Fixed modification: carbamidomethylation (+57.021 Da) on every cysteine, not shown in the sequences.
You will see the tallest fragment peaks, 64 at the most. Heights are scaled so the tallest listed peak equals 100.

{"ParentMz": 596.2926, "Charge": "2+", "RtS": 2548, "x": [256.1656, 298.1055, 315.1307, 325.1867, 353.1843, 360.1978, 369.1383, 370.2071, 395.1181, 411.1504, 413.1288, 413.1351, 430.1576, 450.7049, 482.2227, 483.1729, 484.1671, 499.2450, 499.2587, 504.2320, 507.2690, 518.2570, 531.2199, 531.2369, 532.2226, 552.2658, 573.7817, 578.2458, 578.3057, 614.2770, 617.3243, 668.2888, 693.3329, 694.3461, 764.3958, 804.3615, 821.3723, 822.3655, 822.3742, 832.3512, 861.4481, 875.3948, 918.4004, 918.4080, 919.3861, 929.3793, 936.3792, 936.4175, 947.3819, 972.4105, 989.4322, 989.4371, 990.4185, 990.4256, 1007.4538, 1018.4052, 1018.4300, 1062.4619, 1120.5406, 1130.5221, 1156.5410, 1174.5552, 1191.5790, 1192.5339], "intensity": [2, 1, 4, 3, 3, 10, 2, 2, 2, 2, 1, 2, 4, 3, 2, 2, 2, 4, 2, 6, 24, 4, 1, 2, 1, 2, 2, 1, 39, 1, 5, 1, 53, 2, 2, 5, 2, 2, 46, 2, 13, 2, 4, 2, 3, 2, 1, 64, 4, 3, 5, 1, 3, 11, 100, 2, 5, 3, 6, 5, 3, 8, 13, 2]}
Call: AIANEDAFNAR
Reliability: 99%
Cleavages seen: 8 of 10
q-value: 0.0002
Source protein: Minor head protein (A0AB39AIH1)
Residues: 316-326
Assigned peaks: 256.1656 [b3], 315.1307 [ANE internal], 353.1843 [b4-NH3], 360.1978 [y3], 370.2071 [b4], 430.1576 [ANED internal], 482.2227 [b5-NH3], 499.2450 [b5], 504.2320 [y9++], 507.2690 [y4], 552.2658 [y10-NH3++], 578.3057 [y5], 614.2770 [b6], 668.2888 [b7-NH3], 693.3329 [y6], 804.3615 [y7-H2O], 822.3742 [y7], 918.4080 [y8-H2O], 919.3861 [y8-NH3], 936.4175 [y8], 989.4371 [y9-H2O], 990.4256 [y9-NH3], 1007.4538 [y9], 1120.5406 [y10], 1191.5790 [precursor]

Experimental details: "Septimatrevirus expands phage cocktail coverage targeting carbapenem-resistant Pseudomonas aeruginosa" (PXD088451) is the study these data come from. Digested with trypsin. The peptides were measured on timsTOF HT.